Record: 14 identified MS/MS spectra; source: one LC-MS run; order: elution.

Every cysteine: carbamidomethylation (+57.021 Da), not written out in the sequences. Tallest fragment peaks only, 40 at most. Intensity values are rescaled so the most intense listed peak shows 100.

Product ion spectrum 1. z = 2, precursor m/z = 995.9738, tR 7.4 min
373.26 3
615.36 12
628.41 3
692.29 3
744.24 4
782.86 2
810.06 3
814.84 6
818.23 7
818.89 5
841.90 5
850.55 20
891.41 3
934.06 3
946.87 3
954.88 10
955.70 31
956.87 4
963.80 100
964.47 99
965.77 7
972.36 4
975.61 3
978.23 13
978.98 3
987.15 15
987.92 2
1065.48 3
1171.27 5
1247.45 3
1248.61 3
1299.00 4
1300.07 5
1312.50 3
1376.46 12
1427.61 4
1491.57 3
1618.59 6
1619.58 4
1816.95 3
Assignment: YKAHDENNQAKM(+15.99)GDVVR (prob. 99%)
Modified residues: oxidation on M12; Precursor mass error: +0.2 ppm; Cleavages seen: 11 of 16
Labelled peaks:
ion	m/z
y3	373.26
b5 or y11-18(2+)	615.36
y6	692.29
b6	744.24
y14(2+)	814.84
y15(2+)	850.55
y8	891.41
b8	972.36
prec-18(2+)	987.15
b10	1171.27
y11	1247.45
y11 iso1	1248.61
y12	1376.46
y13	1491.57
b14	1618.59
b14 iso1	1619.58
b16	1816.95

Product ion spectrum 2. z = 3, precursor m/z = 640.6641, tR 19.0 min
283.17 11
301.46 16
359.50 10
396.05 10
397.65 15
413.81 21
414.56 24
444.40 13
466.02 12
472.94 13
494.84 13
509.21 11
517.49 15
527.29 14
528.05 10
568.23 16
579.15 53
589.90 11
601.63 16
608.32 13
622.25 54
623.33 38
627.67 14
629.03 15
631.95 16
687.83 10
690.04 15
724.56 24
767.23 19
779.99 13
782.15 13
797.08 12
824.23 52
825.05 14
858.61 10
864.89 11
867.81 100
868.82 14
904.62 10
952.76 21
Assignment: NASAESEKSEIEKLQTR (prob. 90%)
Modified residues: none; Precursor mass error: +5.7 ppm; Cleavages seen: 3 of 16
Labelled peaks:
ion	m/z
b10(2+) or y4	517.49
y15(3+)	579.15
y12(2+)	724.56
y14(2+)	824.23
y15(2+)	867.81

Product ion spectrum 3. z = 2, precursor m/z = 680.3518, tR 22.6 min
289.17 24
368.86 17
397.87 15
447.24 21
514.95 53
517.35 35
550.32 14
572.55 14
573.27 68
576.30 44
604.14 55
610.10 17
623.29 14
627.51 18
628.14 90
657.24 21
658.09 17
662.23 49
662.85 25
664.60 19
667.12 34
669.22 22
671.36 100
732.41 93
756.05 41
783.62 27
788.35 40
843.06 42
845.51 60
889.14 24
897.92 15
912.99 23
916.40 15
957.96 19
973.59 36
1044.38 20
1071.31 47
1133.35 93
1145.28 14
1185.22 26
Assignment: IIDETIVEENGK (prob. 90%)
Modified residues: none; Precursor mass error: -2.9 ppm; Cleavages seen: 5 of 11
Labelled peaks:
ion	m/z
y4	447.24
y5	576.30
y6-18 or a6	657.24
b6-18	667.12
prec-18(2+)	671.36
y7	788.35
y8	889.14
y10	1133.35

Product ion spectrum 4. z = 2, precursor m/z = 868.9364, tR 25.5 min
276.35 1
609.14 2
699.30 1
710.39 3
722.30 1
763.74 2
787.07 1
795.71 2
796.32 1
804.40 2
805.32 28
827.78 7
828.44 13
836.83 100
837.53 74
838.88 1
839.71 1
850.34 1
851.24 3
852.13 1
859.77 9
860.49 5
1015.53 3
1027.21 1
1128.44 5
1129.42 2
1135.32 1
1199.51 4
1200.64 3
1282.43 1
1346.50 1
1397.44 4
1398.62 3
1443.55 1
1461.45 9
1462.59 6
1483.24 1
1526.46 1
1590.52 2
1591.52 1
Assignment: RPIITEASM(+15.99)LAM(+15.99)DEK (prob. 90%)
Modified residues: oxidation on M9 and oxidation on M12; Precursor mass error: +5.6 ppm; Cleavages seen: 6 of 14
Labelled peaks:
ion	m/z
y5	609.14
b6	710.39
y6	722.30
b14(2+)	795.71
b8-18	850.34
prec-18(2+)	859.77
b9	1015.53
b10	1128.44
b10 iso1	1129.42
b11	1199.51
b11 iso1	1200.64
b13-18	1443.55
b13	1461.45
b13 iso1	1462.59
b14	1590.52
b14 iso1	1591.52

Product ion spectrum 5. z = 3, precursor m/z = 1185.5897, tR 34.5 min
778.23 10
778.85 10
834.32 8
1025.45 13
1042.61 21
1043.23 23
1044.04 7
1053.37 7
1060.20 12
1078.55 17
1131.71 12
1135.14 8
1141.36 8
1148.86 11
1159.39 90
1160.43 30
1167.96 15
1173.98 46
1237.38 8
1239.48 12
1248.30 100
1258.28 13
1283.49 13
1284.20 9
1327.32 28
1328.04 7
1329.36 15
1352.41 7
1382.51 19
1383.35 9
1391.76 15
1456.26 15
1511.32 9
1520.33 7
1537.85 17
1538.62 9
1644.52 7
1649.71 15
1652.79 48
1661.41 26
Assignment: QKCVQEESAPEISGNQVDLLAVPLDKQDNDSK (prob. 90%)
Modified residues: only the fixed ones; Precursor mass error: +7.5 ppm; Cleavages seen: 15 of 31
Labelled peaks:
ion	m/z
y14(2+)	778.23
y7	834.32
b9-17	1043.23
b9-17 iso1	1044.04
b9	1060.20
y20(2+)	1078.55
y21(2+)	1135.14
y10-18	1141.36
b21(2+)	1148.86
y10	1159.39
y10 iso1	1160.43
y23(2+)	1248.30
y11	1258.28
y24(2+)	1283.49
y25(2+)	1327.32
y12	1329.36
y26-18(2+) or b12-17	1382.51
y26(2+)	1391.76
y27(2+)	1456.26
y28(2+)	1520.33
y30(2+)	1649.71
b30(2+)	1661.41

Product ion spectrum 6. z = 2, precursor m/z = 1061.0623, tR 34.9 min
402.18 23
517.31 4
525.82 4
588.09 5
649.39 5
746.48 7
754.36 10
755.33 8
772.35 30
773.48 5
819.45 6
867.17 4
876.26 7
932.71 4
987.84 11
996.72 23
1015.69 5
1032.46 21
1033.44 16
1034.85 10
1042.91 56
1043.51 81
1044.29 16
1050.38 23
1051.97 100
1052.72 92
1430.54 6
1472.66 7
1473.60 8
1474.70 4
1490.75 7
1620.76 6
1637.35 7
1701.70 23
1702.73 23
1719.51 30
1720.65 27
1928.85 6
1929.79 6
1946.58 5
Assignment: EQLIFPEVDYDRVDKVR (prob. 99%)
Modified residues: none; Precursor mass error: +9.3 ppm; Cleavages seen: 9 of 16
Labelled peaks:
ion	m/z
y3	402.18
y4	517.31
y8(2+)	525.82
y6-18	754.36
y6	772.35
y6 iso1	773.48
y13(2+)	819.45
y14(2+)	876.26
y15(2+)	932.71
y16-18(2+) or y16-17(2+)	987.84
y16(2+)	996.72
y8-18	1032.46
y8-18 iso1	1033.44
y8	1050.38
prec-18(2+)	1051.97
prec-17(2+)	1052.72
y12-18	1472.66
y12-17	1473.60
y12-17 iso1	1474.70
y12	1490.75
y13-17	1620.76
b14-18	1701.70
b14	1719.51
b14 iso1	1720.65
b16-18	1928.85

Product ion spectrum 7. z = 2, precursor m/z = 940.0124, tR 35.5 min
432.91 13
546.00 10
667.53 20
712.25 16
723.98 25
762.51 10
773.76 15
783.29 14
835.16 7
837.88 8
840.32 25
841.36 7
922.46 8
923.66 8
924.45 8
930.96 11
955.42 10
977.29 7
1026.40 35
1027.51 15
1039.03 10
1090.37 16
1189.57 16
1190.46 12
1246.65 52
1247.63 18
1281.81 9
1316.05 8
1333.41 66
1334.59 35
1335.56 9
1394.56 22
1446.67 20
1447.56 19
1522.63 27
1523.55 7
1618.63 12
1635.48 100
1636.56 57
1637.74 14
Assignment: GFEVISGYADKNIQLPK (prob. 99%)
Modified residues: none; Precursor mass error: +11.5 ppm; Cleavages seen: 13 of 16
Labelled peaks:
ion	m/z
b4	432.91
b5	546.00
y12(2+)	667.53
y6	712.25
y13(2+)	723.98
y14(2+)	773.76
b8-18	835.16
y15(2+)	837.88
y7	840.32
y7 iso1	841.36
b9	924.45
prec-18(2+)	930.96
y8	955.42
y9	1026.40
y9 iso1	1027.51
y10	1189.57
y10 iso1	1190.46
y11	1246.65
y11 iso1	1247.63
y12	1333.41
y12 iso1	1334.59
b13	1394.56
y13	1446.67
y13 iso1	1447.56
b14	1522.63
b14 iso1	1523.55
b15-17	1618.63
b15	1635.48
b15 iso1	1636.56

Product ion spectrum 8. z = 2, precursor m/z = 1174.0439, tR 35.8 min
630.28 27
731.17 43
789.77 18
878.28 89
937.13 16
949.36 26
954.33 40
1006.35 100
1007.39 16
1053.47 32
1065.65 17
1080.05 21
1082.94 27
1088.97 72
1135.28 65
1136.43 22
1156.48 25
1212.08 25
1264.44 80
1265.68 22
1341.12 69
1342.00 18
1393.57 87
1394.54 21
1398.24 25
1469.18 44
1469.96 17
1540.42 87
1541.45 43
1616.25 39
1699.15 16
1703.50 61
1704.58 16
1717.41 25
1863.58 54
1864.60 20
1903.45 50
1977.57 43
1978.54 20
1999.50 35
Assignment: VAAQNCYFEEEGAFTGEISPK (prob. 99%)
Modified residues: only the fixed ones; Precursor mass error: +11.0 ppm; Cleavages seen: 15 of 20
Labelled peaks:
ion	m/z
y6	630.28
y7	731.17
y8	878.28
b8-17	937.13
y9	949.36
b8	954.33
y10	1006.35
y10 iso1	1007.39
y18(2+)	1053.47
y19(2+)	1088.97
y11	1135.28
y11 iso1	1136.43
b10	1212.08
y12	1264.44
b11	1341.12
b11 iso1	1342.00
y13	1393.57
y13 iso1	1394.54
b12	1398.24
b13	1469.18
y14	1540.42
y14 iso1	1541.45
b14	1616.25
y15	1703.50
y15 iso1	1704.58
b15	1717.41
y16	1863.58
y16 iso1	1864.60
b17	1903.45
y17	1977.57
y17 iso1	1978.54

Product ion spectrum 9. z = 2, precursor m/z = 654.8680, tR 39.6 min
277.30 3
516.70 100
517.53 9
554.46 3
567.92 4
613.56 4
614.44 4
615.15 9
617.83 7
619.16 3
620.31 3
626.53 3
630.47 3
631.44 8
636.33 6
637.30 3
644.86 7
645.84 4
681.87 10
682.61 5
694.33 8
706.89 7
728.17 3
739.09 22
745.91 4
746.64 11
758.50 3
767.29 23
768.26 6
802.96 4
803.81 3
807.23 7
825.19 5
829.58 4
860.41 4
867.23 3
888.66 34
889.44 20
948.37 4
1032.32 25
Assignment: YLPQIGFETLK (prob. 99%)
Modified residues: none; Precursor mass error: +6.8 ppm; Cleavages seen: 4 of 10
Labelled peaks:
ion	m/z
y9(2+)	516.70
b5	615.15
y5-18	619.16
y6	694.33
y7	807.23
b8	948.37
y9 or b9-17	1032.32

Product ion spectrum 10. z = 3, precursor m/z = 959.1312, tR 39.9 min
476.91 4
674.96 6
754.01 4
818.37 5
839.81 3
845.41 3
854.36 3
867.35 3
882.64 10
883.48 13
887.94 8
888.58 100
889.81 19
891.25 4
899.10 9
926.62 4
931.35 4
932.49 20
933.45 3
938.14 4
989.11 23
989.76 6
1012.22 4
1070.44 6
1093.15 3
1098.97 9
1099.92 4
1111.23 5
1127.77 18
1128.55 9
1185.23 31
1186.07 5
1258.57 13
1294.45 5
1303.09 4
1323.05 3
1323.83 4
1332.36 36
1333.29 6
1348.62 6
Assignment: VIFM(+15.99)DGGYIVEEGTPAEVFGNPQHPR (prob. 99%)
Modified residues: oxidation on M4; Precursor mass error: +2.5 ppm; Cleavages seen: 11 of 25
Labelled peaks:
ion	m/z
y15(2+)	818.37
y16(2+)	882.64
y24(3+)	888.58
b8	899.10
y17(2+)	932.49
y18(2+)	989.11
b9	1012.22
y19(2+)	1070.44
y20(2+)	1098.97
b10	1111.23
y21(2+)	1127.77
y22(2+)	1185.23
y23(2+)	1258.57
y24-18(2+)	1323.05
y24(2+)	1332.36
y12	1348.62

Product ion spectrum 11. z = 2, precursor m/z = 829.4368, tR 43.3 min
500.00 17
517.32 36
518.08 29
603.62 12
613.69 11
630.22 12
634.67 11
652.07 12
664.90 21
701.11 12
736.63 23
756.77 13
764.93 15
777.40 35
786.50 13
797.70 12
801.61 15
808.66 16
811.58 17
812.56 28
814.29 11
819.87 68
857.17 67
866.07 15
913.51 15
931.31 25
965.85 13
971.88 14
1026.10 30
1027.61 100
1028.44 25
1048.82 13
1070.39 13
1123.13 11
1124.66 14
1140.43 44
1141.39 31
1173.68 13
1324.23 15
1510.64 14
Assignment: SSDDILGLNILNNNR (prob. 90%)
Modified residues: none; Precursor mass error: +9.6 ppm; Cleavages seen: 5 of 14
Labelled peaks:
ion	m/z
b5-18 or y4-17	500.00
y4	517.32
y5	630.22
y7	857.17
y9	1027.61
y10	1140.43
y10 iso1	1141.39

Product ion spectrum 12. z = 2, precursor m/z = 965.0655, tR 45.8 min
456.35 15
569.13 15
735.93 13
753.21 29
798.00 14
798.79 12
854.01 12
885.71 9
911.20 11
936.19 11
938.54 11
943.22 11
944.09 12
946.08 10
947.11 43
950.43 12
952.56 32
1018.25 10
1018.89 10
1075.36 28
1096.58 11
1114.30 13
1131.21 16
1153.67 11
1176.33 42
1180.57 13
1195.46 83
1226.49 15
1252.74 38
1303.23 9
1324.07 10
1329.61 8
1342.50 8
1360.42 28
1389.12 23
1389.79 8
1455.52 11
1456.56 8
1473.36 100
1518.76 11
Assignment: ALLLENVTGGYTQLPVIK (prob. 90%)
Modified residues: none; Precursor mass error: +9.4 ppm; Cleavages seen: 7 of 17
Labelled peaks:
ion	m/z
y5	569.13
b7	753.21
b8	854.01
b9	911.20
y8-18	943.22
b10-18	950.43
y9	1018.25
y10	1075.36
b11-17	1114.30
b11	1131.21
y11	1176.33
b13-18	1342.50
b13	1360.42
b14-18	1455.52
b14	1473.36
y14	1518.76

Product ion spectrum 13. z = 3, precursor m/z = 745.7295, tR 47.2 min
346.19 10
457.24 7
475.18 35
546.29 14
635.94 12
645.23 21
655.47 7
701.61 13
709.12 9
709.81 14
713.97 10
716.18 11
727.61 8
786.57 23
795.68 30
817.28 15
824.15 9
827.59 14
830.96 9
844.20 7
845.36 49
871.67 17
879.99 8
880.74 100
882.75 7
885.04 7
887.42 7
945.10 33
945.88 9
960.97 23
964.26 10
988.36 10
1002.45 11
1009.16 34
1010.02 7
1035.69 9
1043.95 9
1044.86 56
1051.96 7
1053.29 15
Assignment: KMLADLAVTDAAAFTAVAEQAK (prob. 99%)
Modified residues: none; Precursor mass error: +2.2 ppm; Cleavages seen: 10 of 21
Labelled peaks:
ion	m/z
y3	346.19
y4-18	457.24
y4	475.18
y5	546.29
y6	645.23
b14(2+)	709.81
y7	716.18
b16(2+)	795.68
y8	817.28
b17(2+)	845.36
b18(2+)	880.74
y18-18(2+)	887.42
b19(2+)	945.10
y9	964.26
y20(2+)	988.36
b20(2+)	1009.16
b21(2+)	1044.86

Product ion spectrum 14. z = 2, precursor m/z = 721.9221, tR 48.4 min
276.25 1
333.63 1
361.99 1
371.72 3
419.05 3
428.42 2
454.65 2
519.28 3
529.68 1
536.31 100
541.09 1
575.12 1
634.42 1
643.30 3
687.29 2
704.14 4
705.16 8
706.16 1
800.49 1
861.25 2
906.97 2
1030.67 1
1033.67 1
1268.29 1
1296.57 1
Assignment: LSVLSELCLPLAK (prob. 90%)
Modified residues: only the fixed ones; Precursor mass error: +5.7 ppm; Cleavages seen: 1 of 12
Labelled peaks:
ion	m/z
y4	428.42

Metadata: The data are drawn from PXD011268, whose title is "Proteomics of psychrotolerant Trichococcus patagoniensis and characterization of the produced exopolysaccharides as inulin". Derived from Trichococcus patagoniensis. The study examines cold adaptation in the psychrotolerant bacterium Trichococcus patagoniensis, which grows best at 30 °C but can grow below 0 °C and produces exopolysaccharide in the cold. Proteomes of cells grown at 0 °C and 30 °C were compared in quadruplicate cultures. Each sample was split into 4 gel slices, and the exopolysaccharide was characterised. Experimental condition: strain: DSM 18806T; material: cells; treatment: growth at 0 °C; extract: French press lysate, in-gel tryptic digest; fraction: gel slice d. Proteolytic enzyme: trypsin. Acquired on LTQ Orbitrap with CID. Fragment tolerance: 0.5 m/z.